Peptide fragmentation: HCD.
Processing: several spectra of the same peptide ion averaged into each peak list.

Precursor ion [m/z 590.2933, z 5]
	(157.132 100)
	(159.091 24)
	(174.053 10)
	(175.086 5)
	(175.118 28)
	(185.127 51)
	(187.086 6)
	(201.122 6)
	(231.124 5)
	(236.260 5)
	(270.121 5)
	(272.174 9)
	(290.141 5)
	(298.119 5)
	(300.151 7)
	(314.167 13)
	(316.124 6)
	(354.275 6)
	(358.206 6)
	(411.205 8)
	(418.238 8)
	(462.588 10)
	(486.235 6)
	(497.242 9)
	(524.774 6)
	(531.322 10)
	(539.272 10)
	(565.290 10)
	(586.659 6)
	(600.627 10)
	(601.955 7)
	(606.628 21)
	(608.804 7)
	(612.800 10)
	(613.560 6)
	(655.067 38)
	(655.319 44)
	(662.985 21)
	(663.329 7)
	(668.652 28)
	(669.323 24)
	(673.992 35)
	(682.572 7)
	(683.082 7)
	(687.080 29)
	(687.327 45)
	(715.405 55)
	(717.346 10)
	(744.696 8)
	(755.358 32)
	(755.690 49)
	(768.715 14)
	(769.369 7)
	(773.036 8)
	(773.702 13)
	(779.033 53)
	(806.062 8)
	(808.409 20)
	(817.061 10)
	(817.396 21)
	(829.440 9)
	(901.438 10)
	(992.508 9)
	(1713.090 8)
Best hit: ALEW(ox)LADIWWDDK(ox)K(ox)HYNPSLKDR
Confidence: very low, 30%
Runners-up: ALEWLADIW(ox)WDDK(ox)K(ox)HYNPSLKDR (very low, 30%); ALEWLADIWW(ox)DDK(ox)K(ox)HYNPSLKDR (very low, 30%); ALEWLADIWWDDK(ox)K(ox)H(ox)YNPSLKDR (very low, 10%)
Assigned peaks, taking the likeliest candidate: [(157.13, "a2"), (159.09, "imm. W"), (175.12, "y1"), (185.13, "b2"), (290.14, "y2"), (300.15, "internal LAD"), (314.17, "b3"), (358.21, "y6++"), (418.24, "y3"), (486.24, "internal ADIW"), (531.32, "y4"), (565.29, "y9++"), (673.99, "y15+++"), (715.41, "y6"), (773.70, "y18+++"), (829.44, "y7"), (992.51, "y8")]